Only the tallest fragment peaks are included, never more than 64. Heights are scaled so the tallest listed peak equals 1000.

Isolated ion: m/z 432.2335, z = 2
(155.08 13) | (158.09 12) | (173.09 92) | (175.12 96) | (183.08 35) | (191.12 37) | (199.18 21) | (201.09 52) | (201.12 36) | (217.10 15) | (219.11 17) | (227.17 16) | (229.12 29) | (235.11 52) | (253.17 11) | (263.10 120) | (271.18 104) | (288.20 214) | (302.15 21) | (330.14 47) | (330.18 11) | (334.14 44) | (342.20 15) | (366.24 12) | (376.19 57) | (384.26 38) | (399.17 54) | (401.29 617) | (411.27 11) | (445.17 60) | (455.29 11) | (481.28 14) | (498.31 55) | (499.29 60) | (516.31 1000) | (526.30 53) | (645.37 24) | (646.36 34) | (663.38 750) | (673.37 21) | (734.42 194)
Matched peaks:
| m/z | ion |
|---|---|
| 175.12 | y1+ |
| 288.20 | y2+ |
| 401.29 | y3+ |
| 516.31 | y4+ |
| 663.38 | y5+ |
| 734.42 | y6+ |
| 201.09 | b2+ |
| 271.18 | y2-NH3+ |
| 384.26 | y3-NH3+ |
| 498.31 | y4-H2O+ |
| 499.29 | y4-NH3+ |
| 645.37 | y5-H2O+ |
| 646.36 | y5-NH3+ |
| 183.08 | b2-H2O+ |
| 330.14 | b3-H2O+ |
| 445.17 | b4-H2O+ |
| 173.09 | a2+ |
| 191.12 | int. AF-CO |
| 201.12 | int. DL-CO |
| 219.11 | int. AF |
| 229.12 | int. DL |
| 235.11 | int. FD-CO |
| 263.10 | int. FD |
| 334.14 | int. AFD |
| 342.20 | int. DLL |
| 376.19 | int. FDL |
Sequences that fit:
1. EAFDLLR: 99%
Mods: none | Monoisotopic mass: 862.4549 Da | Error: -2.8 ppm | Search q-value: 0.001 | Termini: one end was not made by the enzyme

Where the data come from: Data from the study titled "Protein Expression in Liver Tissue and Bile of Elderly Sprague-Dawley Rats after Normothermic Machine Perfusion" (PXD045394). Taxon: Rattus norvegicus. Recorded for this sample: strain: Sprague-Dawley; material: liver tissue. Digestion protease: trypsin. Spectrometer: impact II.